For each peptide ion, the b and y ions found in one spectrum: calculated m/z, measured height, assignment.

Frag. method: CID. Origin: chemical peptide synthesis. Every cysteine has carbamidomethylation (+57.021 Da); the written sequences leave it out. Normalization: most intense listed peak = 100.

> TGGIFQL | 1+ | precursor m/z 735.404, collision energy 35
260.1605	9 y2+
329.1819	15 b4+
407.2289	53 y3+
476.2504	47 b5+
520.3130	2 y4+
577.3344	4 y5+
604.3090	100 b6+
634.3559	3 y6+

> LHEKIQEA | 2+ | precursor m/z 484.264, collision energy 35
219.0975	1 y2+
251.1503	29 b2+
347.1561	2 y3+
375.2189	4 b6++
380.1928	6 b3+
427.7220	49 y7++
439.7402	100 b7++
460.2402	6 y4+
508.2878	1 b4+
588.3351	7 y5+
621.3719	4 b5+
717.3777	46 y6+
749.4304	11 b6+
854.4366	1 y7+

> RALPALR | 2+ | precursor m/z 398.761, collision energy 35
175.1190	62 y1+
219.6448	2 b4++
228.1455	6 b2+
288.2030	2 y2+
341.2296	19 b3+
359.2401	2 y3+
438.2823	2 b4+
456.2929	35 y4+
509.3195	62 b5+
569.3770	25 y5+
622.4035	100 b6+
640.4141	50 y6+

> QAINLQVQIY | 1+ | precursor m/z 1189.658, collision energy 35
427.2299	3 b4+
522.2922	3 y4+
540.3140	11 b5+
650.3508	11 y5+
668.3726	14 b6+
763.4349	5 y6+
767.4410	29 b7+
877.4778	14 y7+
895.4996	35 b8+
990.5618	27 y8+
1008.5837	100 b9+

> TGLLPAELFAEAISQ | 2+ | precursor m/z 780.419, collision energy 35
234.1084	12 y2+
272.1605	6 b3+
347.1925	9 y3+
385.2445	7 b4+
418.2296	15 y4+
547.2722	11 y5+
553.3344	4 b6+
618.3093	21 y6+
682.3770	10 b7+
765.3777	24 y7+
795.4611	14 b8+
878.4618	9 y8+
942.5295	23 b9+
1007.5044	6 y9+
1013.5666	24 b10+
1078.5415	2 y10+
1142.6093	27 b11+
1175.5942	34 y11+
1213.6464	21 b12+
1326.7303	100 b13+
1413.7625	18 b14+

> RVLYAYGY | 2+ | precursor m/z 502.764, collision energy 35
182.0812	41 y1+
239.1026	59 y2+
256.1768	2 b2+
369.2609	9 b3+
383.7159	2 b6++
402.1660	41 y3+
412.2267	29 b7++
473.2031	12 y4+
532.3242	13 b4+
603.3613	44 b5+
636.2664	8 y5+
749.3505	2 y6+
766.4246	100 b6+
823.4461	66 b7+

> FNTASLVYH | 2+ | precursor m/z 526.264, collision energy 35
156.0768	7 y1+
262.1186	47 b2+
319.1401	12 y2+
345.1845	7 y6++
363.1663	12 b3+
395.7083	49 y7++
418.2085	19 y3+
434.2034	12 b4+
452.7298	2 y8++
531.2925	4 y4+
618.3246	45 y5+
634.3195	5 b6+
689.3617	37 y6+
733.3879	2 b7+
790.4094	100 y7+
896.4512	10 b8+
904.4523	4 y8+

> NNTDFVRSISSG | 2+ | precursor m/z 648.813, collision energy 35
229.0931	18 b2+
250.1034	18 y3+
330.1408	12 b3+
445.1678	12 b4+
450.2195	6 y5+
467.7225	12 b8++
484.2458	12 y9++
524.2645	12 b9++
534.7697	18 y10++
567.7805	24 b10++
592.2361	35 b5+
606.3206	59 y6+
611.2966	47 b11++
691.3046	18 b6+
705.3890	29 y7+
847.4057	12 b7+
852.4574	18 y8+
934.4377	6 b8+
967.4843	24 y9+
1047.5217	100 b9+
1068.5320	29 y10+
1134.5538	18 b10+

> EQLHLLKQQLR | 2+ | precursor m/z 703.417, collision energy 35
258.1085	6 b2+
288.2030	4 y2+
371.1925	4 b3+
393.2532	1 y6++
416.2616	14 y3+
449.7953	2 y7++
495.7902	1 b8++
508.2514	22 b4+
518.3247	59 y8++
544.3202	61 y4+
574.8668	48 y9++
616.3615	1 b10++
621.3355	40 b5+
638.8961	28 y10++
672.4152	85 y5+
734.4196	30 b6+
785.4992	100 y6+
862.5145	8 b7+
898.5833	78 y7+
990.5731	3 b8+
1035.6422	33 y8+
1118.6317	4 b9+
1148.7262	8 y9+
1231.7157	10 b10+

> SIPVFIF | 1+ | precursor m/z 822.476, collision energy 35
397.2445	4 b4+
426.2387	3 y3+
544.3130	14 b5+
622.3599	100 y5+
657.3970	45 b6+